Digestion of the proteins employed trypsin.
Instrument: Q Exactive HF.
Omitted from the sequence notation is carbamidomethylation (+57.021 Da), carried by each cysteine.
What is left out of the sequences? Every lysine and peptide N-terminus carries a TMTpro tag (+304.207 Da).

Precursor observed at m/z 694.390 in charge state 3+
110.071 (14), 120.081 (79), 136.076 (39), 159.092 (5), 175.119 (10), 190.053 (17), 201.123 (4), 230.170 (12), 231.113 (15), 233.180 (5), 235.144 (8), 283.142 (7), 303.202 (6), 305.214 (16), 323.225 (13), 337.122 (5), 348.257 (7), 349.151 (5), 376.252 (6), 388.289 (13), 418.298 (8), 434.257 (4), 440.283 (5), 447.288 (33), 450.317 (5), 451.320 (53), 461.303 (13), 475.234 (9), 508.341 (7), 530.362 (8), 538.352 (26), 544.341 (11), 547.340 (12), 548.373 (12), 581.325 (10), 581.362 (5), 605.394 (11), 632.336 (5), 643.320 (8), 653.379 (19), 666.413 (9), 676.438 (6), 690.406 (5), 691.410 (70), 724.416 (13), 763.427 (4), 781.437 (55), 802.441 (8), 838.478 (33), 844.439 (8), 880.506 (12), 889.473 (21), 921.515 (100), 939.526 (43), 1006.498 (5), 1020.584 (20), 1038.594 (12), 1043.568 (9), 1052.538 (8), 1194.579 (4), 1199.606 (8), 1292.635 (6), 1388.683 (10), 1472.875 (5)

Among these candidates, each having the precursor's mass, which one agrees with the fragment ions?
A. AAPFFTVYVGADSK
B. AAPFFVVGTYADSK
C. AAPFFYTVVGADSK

A = AAPFFTVYVGADSK. Count the b and y ions that match: 14 for A, 9 for B and 11 for C.

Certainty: 0.99
Peak labels: 451.320 [y1]; 538.352 [y2]; 653.379 [y3]; 724.416 [y4]; 781.437 [y5]; 880.506 [y6]; 1043.568 [y7]; 376.252 [b1]; 447.288 [b2]; 544.341 [b3]; 691.410 [b4]; 838.478 [b5]; 939.526 [b6]; 1038.594 [b7]; 763.427 [y5-H2O]; 921.515 [b6-H2O]; 1020.584 [b7-H2O]; 348.257 [a1]; 201.123 [int. TV]; 120.081 [immonium F]; 136.076 [immonium Y]; 305.214 [tag ion]